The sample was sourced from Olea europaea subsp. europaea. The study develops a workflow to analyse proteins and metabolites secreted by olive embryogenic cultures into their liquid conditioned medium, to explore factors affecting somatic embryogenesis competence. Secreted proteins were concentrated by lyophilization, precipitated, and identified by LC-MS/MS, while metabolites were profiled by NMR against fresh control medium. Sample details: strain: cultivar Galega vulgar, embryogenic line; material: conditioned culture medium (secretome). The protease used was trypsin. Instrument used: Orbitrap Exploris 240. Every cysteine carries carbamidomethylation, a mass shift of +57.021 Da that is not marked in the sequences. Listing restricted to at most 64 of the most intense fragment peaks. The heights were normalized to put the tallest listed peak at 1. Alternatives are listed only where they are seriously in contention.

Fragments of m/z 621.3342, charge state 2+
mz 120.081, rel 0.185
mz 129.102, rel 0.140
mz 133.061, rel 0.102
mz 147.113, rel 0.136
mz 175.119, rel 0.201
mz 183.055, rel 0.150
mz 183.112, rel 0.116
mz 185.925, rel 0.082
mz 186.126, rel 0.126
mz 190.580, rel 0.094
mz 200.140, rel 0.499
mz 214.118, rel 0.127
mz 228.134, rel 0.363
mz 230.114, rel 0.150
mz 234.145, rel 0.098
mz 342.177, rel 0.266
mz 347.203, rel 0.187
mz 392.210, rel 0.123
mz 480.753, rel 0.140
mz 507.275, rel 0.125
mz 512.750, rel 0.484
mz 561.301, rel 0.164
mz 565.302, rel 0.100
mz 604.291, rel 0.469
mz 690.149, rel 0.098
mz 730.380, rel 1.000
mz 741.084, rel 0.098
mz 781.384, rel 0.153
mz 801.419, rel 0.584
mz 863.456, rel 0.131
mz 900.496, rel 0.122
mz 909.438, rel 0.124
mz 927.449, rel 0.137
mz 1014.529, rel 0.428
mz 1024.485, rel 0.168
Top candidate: NINVAPGTTQAR, 0.90
Modifications: none | Formula: C51H88N18O18 | Calculated mass: 1240.6524 Da | Share of listed intensity explained: 50% | Bonds covered: 5 of 11 | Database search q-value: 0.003 | From protein: Thaumatin-like protein (E3SU11) | Specificity: one end was not made by the enzyme
Assigned peaks: 175.119: y1, 730.380: y7, 801.419: y8, 900.496: y9, 1014.529: y10, 228.134: b2, 342.177: b3, 392.210: y8-H2O++, 200.140: a2, 214.118: internal NV, 230.114: internal TQ